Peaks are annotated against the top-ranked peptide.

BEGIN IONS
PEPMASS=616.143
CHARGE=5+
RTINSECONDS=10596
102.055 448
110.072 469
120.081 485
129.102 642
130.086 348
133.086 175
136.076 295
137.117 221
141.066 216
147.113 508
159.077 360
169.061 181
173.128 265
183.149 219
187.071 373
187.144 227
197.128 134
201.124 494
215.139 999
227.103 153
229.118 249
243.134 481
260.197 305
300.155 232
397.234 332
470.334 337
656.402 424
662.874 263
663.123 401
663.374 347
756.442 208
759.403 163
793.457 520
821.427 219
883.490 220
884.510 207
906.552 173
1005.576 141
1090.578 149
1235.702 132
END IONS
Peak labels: 147.113 -> y1 +K, 260.197 -> y2 +I, 187.144 -> y3(2+) +I, 470.334 -> y4 +P, 656.402 -> y6 +GE, 793.457 -> y7 +H, 397.234 -> y7(2+), 1235.702 -> y11, 883.490 -> y23(3+), 243.134 -> b2 +IE, 300.155 -> b3 +G, 129.102 -> y1-H2O, 130.086 -> y1-NH3, 215.139 -> a2, 159.077 -> internal EG-CO, 169.061 -> internal EG-H2O, 187.071 -> internal EG, 201.124 -> internal EV-CO, 227.103 -> internal EP, 229.118 -> internal EV, 756.442 -> internal PEFRLI, 102.055 -> Imm-E, 110.072 -> Imm-H, 120.081 -> Imm-F
Interpretation: IEGEPEFRLIKEGETITEVIHGEPIIK
Conf.: strong
Modified residues: none; Molecular formula: C139H226N34O44; Protein match: Periostin (POSTN, Q15063); Location: 705-731; Taxon: Homo sapiens

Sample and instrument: Species sampled: Homo sapiens. Sample conditions: material: breast tumour tissue (FFPE) spiked with super-SILAC mix. The digesting enzyme was trypsin. Tandem mass spectra were obtained by HCD.